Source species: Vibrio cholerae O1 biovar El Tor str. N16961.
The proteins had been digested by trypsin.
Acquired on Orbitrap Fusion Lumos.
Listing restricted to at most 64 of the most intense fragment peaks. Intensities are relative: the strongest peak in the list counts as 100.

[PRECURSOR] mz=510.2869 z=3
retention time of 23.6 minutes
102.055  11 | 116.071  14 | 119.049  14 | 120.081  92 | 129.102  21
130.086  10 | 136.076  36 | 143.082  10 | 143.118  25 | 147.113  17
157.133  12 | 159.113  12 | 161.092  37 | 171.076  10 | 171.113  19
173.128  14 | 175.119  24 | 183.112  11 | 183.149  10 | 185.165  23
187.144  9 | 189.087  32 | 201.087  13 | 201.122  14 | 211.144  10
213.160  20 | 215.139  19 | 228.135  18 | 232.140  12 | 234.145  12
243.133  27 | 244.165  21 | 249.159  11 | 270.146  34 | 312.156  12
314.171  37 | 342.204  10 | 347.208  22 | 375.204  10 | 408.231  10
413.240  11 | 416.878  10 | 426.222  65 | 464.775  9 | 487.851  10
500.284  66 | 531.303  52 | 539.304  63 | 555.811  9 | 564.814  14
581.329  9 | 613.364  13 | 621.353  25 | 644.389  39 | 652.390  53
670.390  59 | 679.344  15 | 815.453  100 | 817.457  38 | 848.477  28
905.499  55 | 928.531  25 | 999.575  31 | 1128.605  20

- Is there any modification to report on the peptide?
  No modifications to list.

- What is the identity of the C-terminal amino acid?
  The residue is arginine (R).

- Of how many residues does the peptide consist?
  14 amino acid residues.

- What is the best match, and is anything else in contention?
  TSVLEAIYLLGHGR - very strong, 99%

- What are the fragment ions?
  102.055	immonium E
136.076	immonium Y
143.118	int(LG-CO)
161.092	a2
171.076	b2-H2O
171.113	int(LG)
175.119	y1
185.165	int(VL-CO)
189.087	b2
201.087	int(EA)
213.160	int(VL)
215.139	int(LE-CO)
232.140	y2
243.133	int(LE)
270.146	b3-H2O
314.171	int(LEA)
342.204	int(VLE)
408.231	y7^2
413.240	int(VLEA)
426.222	y4
464.775	y8^2
500.284	y9^2
539.304	y5
555.811	y10-H2O^2
564.814	y10^2
621.353	y11^2
652.390	y6
815.453	y7
928.531	y8
999.575	y9
1128.605	y10

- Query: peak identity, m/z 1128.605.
  Assignment for m/z 1128.605: y10, i.e. the last 10 residues (EAIYLLGHGR), charge 1+.